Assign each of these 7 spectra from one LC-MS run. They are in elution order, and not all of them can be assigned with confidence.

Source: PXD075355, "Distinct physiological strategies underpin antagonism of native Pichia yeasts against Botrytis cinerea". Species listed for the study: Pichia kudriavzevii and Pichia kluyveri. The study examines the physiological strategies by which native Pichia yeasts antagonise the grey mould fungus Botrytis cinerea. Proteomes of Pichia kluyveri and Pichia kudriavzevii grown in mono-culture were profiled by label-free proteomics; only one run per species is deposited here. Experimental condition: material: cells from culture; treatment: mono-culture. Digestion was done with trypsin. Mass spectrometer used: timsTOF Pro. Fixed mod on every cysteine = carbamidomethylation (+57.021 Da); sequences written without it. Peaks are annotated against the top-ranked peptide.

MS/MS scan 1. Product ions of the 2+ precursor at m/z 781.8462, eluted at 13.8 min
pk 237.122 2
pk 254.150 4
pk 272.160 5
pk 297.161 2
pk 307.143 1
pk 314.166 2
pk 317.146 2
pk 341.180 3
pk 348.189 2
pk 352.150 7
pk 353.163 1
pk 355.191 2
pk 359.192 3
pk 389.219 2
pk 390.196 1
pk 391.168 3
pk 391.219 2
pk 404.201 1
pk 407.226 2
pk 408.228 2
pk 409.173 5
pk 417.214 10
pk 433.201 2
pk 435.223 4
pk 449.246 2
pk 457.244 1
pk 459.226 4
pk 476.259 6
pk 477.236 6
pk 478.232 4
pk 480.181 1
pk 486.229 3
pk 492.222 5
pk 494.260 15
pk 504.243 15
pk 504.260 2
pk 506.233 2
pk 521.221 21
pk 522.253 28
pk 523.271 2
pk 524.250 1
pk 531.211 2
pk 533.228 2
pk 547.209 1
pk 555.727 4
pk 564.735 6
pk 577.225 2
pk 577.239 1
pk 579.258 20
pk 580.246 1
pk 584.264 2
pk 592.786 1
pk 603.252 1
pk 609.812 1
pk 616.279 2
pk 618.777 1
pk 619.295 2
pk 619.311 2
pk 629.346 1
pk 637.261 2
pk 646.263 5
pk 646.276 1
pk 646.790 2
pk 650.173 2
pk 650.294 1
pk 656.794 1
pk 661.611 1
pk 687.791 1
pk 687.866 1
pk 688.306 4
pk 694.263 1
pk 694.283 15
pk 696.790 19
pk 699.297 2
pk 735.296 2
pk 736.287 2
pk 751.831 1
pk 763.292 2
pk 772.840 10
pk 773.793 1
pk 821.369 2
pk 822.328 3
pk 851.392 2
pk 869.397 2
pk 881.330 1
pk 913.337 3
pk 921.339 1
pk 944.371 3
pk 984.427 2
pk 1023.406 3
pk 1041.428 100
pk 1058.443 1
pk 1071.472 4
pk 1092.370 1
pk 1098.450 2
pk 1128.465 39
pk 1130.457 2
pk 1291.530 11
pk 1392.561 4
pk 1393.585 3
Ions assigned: b3-H2O 254.150, b3 272.160, y2 307.143, internal-TYS 352.150, y7++ 391.168, a4 407.226, b4-H2O 417.214, b4 435.223, a5 494.260, b5-H2O 504.243, y9++ 521.221, b5 522.253, y10-H2O++ 555.727, y10++ 564.735, internal-PYNSD 577.225, y5 580.246, b6 619.311, y11-H2O++ 637.261, y11++ 646.263, y12-H2O++ 687.791, y12++ 696.790, y7-H2O 763.292, precursor-H2O++ 772.840, y8 944.371, y9-H2O 1023.406, y9 1041.428, y10 1128.465, y11 1291.530, y12 1392.561
Potential peptides:
1. GLTYSPYNSDGTCK, 0.45
2. GITYSPYNSDGTCK, 0.45
3. GLTYSPYSNDGTCK, 0.10

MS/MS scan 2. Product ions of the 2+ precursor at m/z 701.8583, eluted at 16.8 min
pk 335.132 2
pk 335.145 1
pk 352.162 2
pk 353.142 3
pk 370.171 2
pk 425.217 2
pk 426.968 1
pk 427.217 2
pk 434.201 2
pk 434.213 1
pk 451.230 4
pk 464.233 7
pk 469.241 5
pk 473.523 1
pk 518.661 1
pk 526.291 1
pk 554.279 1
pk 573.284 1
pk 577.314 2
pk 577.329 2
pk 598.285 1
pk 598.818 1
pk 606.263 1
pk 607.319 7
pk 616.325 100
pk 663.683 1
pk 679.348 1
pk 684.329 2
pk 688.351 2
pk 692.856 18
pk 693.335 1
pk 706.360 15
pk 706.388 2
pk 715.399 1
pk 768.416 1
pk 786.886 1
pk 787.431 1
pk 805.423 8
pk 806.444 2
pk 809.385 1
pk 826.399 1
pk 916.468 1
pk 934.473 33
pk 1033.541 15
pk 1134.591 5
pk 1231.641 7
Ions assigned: b4-H2O 352.162, b4-NH3 353.142, b4 370.171, internal-PTVE 427.217, b5-H2O 451.230, y4 464.233, b5 469.241, y5 577.314, b6 598.285, y11-H2O++ 607.319, y11++ 616.325, b7-H2O 679.348, y6-H2O 688.351, precursor-H2O++ 692.856, precursor-NH3++ 693.335, y6 706.360, y7 805.423, b8 826.399, y8-H2O 916.468, y8 934.473, y9 1033.541, y10 1134.591, y11 1231.641
Potential peptides:
1. GNPTVEVELTTDK, 0.99
Source protein: phosphopyruvate hydratase (DAPK24_038570, A0AAV5R7L3)

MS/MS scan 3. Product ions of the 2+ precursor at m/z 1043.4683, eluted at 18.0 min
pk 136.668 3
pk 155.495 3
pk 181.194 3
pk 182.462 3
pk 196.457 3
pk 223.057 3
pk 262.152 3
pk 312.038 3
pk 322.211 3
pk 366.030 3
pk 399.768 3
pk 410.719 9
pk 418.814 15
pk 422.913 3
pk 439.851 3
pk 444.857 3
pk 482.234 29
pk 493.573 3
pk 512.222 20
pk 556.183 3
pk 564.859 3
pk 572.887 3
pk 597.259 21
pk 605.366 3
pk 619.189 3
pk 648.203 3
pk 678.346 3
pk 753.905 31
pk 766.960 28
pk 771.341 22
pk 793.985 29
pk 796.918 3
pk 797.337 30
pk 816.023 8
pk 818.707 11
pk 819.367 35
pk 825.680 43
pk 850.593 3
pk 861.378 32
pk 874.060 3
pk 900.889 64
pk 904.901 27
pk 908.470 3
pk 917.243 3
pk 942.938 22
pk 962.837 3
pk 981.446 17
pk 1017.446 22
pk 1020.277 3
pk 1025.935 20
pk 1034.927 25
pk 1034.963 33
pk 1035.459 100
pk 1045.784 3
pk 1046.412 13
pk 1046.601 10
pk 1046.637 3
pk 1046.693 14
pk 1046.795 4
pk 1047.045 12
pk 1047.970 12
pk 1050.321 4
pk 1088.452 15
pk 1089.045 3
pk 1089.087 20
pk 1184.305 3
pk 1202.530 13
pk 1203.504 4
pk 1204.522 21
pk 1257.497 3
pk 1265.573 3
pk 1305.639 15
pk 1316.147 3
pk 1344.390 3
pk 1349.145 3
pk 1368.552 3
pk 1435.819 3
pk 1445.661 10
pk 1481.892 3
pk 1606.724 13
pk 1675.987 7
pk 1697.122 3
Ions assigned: y2 262.152, y4 482.234, y5 597.259, b7 771.341, y7 797.337, y17++ 900.889, b9-NH3 981.446, precursor-NH3++ 1034.963, y10 1088.452
Potential peptides:
1. WVGNANELNAGYEADGYSR, 0.99
Source protein: Indolepyruvate decarboxylase 6 (DAPK24_022430, A0AAV5R3A1)

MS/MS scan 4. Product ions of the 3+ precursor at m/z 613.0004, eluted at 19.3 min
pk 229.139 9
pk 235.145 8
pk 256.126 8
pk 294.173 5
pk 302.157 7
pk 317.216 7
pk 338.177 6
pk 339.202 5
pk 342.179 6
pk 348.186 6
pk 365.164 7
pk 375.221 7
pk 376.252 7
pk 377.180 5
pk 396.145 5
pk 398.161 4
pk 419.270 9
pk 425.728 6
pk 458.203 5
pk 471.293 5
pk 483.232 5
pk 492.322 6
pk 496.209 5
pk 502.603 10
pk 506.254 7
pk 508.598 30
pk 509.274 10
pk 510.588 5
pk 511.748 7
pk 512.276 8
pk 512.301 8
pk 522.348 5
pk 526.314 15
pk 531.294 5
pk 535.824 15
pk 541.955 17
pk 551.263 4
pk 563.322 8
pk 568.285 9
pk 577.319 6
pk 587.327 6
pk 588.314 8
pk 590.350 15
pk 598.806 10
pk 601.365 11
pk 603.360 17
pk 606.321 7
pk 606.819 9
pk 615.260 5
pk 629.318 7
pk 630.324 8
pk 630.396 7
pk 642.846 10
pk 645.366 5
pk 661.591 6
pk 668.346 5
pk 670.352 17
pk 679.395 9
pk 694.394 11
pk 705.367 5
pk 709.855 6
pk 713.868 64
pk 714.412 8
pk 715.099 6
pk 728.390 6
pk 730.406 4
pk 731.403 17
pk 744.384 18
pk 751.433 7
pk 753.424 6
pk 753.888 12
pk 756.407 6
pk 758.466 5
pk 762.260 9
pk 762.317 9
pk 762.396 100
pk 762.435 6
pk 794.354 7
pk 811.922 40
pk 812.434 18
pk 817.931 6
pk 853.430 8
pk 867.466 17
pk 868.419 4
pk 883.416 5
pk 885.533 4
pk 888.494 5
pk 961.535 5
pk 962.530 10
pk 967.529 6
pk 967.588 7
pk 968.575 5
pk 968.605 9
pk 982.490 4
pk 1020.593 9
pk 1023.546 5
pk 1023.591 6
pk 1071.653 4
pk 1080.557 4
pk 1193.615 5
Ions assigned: y7-NH3++ 425.728, y15+++ 508.598, y9++ 512.276, y5 601.365, y11++ 606.321, y11++ isotope 606.819, y13++ 670.352, y14++ 713.868, y6 730.406, y15-NH3++ 753.888, y15++ 762.396, y16++ 811.922, b10-H2O 853.430, y7 867.466, y9 1023.546, y11-H2O 1193.615
Potential peptides:
1. TIVPSGASTGVHEALELR, 0.99

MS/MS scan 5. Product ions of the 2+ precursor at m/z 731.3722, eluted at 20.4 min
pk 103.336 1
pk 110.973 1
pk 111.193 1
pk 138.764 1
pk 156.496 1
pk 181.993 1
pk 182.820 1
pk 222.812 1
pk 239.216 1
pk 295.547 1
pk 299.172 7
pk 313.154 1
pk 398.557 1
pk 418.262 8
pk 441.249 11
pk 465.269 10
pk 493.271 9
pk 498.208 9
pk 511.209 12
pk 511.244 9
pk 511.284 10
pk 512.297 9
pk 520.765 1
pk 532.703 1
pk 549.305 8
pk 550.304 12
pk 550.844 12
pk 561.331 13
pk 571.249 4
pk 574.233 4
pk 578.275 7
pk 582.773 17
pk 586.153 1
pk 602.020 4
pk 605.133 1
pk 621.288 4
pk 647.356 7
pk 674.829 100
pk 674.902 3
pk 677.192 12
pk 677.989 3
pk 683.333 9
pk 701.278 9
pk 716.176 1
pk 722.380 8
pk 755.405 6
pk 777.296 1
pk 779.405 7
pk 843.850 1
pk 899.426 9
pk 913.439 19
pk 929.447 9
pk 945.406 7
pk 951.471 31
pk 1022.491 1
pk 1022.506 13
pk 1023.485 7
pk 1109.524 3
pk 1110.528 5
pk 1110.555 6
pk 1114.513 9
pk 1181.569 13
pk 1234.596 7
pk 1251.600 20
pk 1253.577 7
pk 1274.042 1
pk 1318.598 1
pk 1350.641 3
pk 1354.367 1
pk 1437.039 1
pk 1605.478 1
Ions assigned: y4 418.262, b6-H2O 493.271, b6 511.284, y5 549.305, y14++ 674.829, b8 683.333, y7 779.405, b10 913.439, y10 1022.506, y11 1109.524, y13 1251.600
Potential peptides:
1. LPAASAGDMVMATVK, 0.99

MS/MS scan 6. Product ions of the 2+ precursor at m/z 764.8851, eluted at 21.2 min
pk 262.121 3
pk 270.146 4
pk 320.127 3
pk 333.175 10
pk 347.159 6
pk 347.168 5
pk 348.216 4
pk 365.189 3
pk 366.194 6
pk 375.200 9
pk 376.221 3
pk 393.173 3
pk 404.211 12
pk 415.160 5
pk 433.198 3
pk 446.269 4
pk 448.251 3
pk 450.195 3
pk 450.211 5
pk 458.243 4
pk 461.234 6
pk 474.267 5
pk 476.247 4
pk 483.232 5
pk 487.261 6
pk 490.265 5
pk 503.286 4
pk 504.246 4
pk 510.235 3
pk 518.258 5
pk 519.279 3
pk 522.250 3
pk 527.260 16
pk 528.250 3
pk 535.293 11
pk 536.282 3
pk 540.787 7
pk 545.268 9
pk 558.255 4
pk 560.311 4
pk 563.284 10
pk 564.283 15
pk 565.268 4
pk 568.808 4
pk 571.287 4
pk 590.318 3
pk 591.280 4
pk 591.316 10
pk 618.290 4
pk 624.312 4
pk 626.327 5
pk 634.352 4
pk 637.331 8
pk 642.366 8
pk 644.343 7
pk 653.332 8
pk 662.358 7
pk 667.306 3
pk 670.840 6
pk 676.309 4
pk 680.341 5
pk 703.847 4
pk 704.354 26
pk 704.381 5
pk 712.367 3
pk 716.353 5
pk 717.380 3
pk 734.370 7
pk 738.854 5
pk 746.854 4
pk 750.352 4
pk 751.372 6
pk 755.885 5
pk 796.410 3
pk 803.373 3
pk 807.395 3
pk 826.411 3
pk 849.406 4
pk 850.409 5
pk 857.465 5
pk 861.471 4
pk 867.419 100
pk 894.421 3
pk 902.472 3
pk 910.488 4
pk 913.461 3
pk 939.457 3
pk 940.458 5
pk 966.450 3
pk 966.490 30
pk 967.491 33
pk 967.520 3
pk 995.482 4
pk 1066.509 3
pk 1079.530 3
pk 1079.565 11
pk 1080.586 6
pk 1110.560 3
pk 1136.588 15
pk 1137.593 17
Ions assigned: y3 333.175, internal-GFGL 375.200, internal-LVY 376.221, b4 393.173, y4 404.211, b5 450.195, internal-LVYN 490.265, y5 503.286, b6-H2O 545.268, b6 563.284, y11++ 568.808, y6 590.318, a7 634.352, b7-H2O 644.343, b7 662.358, y13++ 670.840, y7 704.354, y14-H2O++ 712.367, precursor-H2O++ 755.885, b8-H2O 807.395, y8-H2O 849.406, y8-NH3 850.409, y8 867.419, b9 939.457, y9 966.490, y9 isotope 967.491, y10 1079.565, y11 1136.588, y11 isotope 1137.593
Potential peptides:
1. STGFGLVYNSVADAK, 0.99

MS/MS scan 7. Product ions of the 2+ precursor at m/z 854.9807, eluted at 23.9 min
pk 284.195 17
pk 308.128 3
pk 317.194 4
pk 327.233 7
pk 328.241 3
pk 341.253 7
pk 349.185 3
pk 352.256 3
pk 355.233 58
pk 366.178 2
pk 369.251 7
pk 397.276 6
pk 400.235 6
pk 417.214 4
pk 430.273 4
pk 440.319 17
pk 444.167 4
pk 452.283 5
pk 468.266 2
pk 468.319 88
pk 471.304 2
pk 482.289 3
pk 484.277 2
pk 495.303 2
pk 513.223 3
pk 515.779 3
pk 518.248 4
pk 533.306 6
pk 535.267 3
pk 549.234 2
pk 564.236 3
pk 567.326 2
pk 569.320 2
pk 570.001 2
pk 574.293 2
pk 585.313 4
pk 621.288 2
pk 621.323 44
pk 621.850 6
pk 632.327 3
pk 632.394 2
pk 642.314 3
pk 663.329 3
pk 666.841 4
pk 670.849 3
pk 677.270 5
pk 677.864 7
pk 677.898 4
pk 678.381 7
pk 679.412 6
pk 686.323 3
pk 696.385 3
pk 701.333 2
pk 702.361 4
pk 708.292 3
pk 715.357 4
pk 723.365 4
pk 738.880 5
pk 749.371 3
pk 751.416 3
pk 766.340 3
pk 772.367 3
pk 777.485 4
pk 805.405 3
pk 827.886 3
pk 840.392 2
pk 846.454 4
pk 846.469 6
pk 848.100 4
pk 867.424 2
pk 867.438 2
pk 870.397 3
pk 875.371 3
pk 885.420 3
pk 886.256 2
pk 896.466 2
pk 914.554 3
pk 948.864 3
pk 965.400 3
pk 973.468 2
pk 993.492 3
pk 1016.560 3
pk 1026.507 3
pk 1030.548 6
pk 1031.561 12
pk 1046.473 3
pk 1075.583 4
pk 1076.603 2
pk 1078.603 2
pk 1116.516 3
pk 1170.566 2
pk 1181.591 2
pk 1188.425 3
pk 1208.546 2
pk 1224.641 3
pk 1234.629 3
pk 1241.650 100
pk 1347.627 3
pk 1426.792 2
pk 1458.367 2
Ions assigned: b3 284.195, y3 349.185, b4 355.233, internal-IAAI 369.251, a5 440.319, b5 468.319, y10++ 515.779, y5 533.306, y12++ 621.323, y13++ 677.864, b7 679.412, y8 846.469, y10 1030.548, y12-NH3 1224.641, y12 1241.650
Potential peptides:
1. VIAAIPNPSDVVAISSR, 0.90
Source protein: Small ribosomal subunit protein uS2 (RPS0, A0AAV5R650)